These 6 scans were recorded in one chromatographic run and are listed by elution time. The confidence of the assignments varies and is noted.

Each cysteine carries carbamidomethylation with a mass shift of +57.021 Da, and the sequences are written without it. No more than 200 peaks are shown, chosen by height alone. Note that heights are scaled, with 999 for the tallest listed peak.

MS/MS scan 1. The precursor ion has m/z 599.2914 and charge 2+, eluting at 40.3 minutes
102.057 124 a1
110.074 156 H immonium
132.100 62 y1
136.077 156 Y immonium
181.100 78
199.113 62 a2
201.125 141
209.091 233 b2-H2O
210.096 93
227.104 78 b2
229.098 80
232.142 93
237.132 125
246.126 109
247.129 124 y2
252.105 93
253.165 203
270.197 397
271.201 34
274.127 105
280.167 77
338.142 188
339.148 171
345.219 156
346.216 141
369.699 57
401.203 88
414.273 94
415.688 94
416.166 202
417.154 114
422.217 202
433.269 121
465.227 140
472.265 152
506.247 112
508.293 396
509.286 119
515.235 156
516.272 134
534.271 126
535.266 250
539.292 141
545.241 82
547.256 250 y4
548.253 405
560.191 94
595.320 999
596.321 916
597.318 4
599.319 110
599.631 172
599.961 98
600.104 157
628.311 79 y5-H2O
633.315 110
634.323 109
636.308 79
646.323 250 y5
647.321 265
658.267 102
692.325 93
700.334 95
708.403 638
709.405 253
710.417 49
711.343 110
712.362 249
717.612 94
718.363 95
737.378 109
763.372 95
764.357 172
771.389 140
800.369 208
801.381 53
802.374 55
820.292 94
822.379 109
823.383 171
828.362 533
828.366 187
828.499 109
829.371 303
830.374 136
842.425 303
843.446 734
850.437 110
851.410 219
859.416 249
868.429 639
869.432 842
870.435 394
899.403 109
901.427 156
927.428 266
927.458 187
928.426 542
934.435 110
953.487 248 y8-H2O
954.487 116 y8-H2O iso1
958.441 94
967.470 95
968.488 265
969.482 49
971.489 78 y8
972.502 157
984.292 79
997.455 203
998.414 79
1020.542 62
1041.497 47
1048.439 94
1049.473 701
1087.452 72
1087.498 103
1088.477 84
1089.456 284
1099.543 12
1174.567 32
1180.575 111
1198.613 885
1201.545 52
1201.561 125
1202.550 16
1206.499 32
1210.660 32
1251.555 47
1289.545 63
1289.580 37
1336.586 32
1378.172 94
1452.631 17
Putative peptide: EPEPVVHYDI
Posterior probability: 0.90
Precursor mass error: -2.6 ppm

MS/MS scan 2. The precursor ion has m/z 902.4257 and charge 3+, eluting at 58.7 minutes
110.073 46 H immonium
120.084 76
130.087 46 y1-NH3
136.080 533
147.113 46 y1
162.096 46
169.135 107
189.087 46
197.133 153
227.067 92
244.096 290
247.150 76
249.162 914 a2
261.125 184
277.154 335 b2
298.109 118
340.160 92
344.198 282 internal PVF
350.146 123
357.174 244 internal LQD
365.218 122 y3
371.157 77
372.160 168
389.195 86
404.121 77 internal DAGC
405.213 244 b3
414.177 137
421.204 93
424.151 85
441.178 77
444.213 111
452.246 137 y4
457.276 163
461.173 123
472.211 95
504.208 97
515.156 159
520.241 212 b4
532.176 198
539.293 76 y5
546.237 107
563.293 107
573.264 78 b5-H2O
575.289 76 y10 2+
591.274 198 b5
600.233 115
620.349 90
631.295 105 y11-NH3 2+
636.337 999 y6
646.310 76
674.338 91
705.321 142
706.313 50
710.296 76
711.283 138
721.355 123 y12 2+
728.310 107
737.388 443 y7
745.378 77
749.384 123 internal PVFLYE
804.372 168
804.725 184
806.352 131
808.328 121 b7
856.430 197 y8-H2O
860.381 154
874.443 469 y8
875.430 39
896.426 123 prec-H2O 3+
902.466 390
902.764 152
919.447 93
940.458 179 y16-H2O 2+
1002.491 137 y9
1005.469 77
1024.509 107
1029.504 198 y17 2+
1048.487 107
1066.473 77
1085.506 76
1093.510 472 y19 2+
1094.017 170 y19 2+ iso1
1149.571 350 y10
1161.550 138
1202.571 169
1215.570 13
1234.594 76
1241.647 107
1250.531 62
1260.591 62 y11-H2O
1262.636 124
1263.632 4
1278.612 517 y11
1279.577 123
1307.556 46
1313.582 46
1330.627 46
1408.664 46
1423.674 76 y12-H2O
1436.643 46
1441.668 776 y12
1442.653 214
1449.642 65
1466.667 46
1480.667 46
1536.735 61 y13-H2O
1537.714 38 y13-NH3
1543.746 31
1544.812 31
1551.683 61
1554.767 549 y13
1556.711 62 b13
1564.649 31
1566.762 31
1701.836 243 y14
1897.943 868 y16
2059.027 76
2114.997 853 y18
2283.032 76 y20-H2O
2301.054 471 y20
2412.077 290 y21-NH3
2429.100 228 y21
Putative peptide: YLQDAGCPVFLYEFQHTPSSFAK
Posterior probability: 0.99
Precursor mass error: -2.9 ppm

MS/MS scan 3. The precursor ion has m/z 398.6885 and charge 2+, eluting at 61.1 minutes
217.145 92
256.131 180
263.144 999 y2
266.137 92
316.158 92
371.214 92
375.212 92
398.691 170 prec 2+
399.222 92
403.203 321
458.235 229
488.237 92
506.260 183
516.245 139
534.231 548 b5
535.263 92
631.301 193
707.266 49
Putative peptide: AKSCSIM
Posterior probability: 0.60

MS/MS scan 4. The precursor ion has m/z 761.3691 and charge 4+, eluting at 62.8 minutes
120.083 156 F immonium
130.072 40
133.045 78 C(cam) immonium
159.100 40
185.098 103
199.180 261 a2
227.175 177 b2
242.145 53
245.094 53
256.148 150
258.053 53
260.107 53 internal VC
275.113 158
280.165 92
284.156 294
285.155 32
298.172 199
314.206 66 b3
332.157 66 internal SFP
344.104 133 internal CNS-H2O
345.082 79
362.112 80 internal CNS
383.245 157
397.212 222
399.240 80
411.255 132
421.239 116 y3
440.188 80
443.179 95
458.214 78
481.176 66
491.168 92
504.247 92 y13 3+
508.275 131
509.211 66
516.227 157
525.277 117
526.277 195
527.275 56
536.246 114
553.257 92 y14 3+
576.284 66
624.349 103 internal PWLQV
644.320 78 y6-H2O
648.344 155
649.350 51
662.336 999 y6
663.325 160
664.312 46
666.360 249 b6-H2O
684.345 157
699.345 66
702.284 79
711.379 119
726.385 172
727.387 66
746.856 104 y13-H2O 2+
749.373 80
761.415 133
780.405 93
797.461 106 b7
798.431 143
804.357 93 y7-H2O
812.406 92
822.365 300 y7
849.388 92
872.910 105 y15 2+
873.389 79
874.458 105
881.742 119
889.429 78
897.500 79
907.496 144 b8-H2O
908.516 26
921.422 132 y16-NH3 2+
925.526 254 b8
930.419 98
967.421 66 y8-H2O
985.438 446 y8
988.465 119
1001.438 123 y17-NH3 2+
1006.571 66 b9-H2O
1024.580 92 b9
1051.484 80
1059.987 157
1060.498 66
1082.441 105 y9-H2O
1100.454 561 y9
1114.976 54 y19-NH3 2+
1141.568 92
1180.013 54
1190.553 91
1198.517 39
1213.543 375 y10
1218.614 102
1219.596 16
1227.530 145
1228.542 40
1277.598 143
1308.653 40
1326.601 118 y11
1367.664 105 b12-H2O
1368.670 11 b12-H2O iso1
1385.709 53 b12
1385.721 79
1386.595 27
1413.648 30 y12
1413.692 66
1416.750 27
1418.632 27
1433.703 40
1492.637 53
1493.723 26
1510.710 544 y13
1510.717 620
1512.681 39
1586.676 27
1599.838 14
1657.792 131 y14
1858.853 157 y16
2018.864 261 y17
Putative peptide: ILSSPWLQVCNSFPSLIDYCPGSHHK
Posterior probability: 0.99
Precursor mass error: -1.8 ppm

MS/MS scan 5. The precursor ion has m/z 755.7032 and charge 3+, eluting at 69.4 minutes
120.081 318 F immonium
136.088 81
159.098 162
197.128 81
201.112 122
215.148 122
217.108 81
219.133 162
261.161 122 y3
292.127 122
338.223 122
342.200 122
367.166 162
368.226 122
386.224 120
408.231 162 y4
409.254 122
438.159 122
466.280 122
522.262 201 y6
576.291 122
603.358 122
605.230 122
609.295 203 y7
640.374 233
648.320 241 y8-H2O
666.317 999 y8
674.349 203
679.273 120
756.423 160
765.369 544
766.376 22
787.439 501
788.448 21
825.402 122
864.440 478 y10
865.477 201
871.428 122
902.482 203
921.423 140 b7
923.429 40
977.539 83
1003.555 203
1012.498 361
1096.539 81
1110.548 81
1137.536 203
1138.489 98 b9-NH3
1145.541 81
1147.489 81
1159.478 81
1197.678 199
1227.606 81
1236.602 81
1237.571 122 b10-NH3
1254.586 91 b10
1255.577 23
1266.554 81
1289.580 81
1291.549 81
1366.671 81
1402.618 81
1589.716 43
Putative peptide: ELICYNQFSVFVVGSGGFGGK
Posterior probability: 0.90
Precursor mass error: -2.6 ppm

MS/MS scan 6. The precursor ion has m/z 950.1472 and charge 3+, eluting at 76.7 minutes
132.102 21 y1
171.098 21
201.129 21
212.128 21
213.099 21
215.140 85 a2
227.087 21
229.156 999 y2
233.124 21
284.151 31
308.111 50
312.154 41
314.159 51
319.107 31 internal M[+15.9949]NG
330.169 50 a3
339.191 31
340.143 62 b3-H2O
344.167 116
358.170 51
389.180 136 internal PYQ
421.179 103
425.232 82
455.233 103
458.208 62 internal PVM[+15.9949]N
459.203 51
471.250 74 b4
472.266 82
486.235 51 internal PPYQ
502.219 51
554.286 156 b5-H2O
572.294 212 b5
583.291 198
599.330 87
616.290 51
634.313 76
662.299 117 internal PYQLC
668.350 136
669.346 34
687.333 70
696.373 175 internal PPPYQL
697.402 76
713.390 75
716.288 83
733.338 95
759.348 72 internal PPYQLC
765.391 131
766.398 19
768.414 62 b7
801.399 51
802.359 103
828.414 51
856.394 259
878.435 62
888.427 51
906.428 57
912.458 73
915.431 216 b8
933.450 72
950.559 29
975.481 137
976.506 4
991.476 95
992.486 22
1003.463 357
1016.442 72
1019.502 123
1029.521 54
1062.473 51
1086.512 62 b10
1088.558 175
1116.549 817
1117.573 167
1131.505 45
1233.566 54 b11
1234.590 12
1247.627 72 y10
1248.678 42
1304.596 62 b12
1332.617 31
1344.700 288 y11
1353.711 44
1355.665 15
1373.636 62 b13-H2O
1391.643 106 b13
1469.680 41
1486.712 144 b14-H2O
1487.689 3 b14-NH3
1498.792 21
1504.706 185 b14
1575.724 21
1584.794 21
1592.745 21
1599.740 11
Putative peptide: EIDITPVM[+15.9949]NGFASLPPPYQLCFIPL
Posterior probability: 0.99
Precursor mass error: -1.0 ppm

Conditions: The peptides result from digestion with trypsin.